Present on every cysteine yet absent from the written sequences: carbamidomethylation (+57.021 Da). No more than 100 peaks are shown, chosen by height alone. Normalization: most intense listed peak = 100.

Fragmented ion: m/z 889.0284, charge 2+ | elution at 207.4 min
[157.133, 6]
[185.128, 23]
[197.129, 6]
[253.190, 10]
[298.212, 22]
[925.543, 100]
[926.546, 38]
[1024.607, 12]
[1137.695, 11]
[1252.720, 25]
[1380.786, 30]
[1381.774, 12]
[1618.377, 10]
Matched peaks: 925.543 -> y8; 1024.607 -> y9; 1137.695 -> y10; 1252.720 -> y11; 1380.786 -> y12; 185.128 -> b2; 298.212 -> b3; 157.133 -> a2; 197.129 -> int. VP; 926.546 -> y8 iso1
Shortlist: {"IALVQDLVPVLE[+14.0157]QVAR": 0.35}

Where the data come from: Digestion of the proteins employed trypsin. Data acquired on Q Exactive HF.